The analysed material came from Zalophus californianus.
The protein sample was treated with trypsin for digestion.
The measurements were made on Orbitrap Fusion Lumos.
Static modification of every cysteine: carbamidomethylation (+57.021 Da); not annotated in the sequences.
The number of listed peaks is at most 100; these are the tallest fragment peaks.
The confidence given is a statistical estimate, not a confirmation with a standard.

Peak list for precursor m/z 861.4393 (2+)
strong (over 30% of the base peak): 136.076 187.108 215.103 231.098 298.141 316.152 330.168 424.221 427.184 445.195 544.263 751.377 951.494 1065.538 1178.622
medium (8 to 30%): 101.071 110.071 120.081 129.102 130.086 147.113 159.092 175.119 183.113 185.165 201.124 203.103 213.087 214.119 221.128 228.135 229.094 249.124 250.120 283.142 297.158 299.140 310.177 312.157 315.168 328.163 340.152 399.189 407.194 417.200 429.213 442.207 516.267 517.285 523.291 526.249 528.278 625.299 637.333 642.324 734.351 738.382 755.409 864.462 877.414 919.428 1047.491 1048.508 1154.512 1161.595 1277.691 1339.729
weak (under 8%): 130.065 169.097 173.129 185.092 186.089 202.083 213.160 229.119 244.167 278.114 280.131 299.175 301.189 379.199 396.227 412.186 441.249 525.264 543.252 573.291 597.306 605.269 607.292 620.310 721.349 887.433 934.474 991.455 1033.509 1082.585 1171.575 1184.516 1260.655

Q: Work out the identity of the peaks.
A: y1 +K (147.113), y2 +Y (310.177), y3 +N (424.221), y4 +V (523.291), y5 +N (637.333), y6 +N (751.377), y7 +L (864.462), y8 +S (951.494), y9 +N (1065.538), y10 +I (1178.622), y11 +V (1277.691), b2 +DV (215.103), b3 +T (316.152), b4 +E (445.195), b5 +V (544.263), y1-H2O (129.102), y1-NH3 (130.086), y3-NH3 (407.194), y5-NH3 (620.310), y6-NH3 (734.351), y8-NH3 (934.474), y9-NH3 (1048.508), y10-NH3 (1161.595), y11-NH3 (1260.655), b3-H2O (298.141), b4-H2O (427.184), b5-H2O (526.249), a2 (187.108), a4 (417.200), a5 (516.267), internal VT-CO (173.129), internal VT-H2O (183.113), internal VI-CO (185.165), internal VT (201.124), internal NS (202.083), internal TE-CO (203.103), internal TE-H2O (213.087), internal VI (213.160), internal NV (214.119), internal IN (228.135), internal NN (229.094), internal EV (229.119), internal TE (231.098), internal NY-CO (250.120), internal NY (278.114), internal INS-H2O (297.158), internal VTE-H2O (312.157), internal INS (315.168), internal NNV (328.163), internal VTE (330.168), internal NSLN (429.213), internal LNNV (441.249), internal NNVN (442.207), imm(Y) (136.076)

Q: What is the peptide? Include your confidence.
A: DVTEVINSLNNVNYK
Chance of being right: 99%
Also possible: none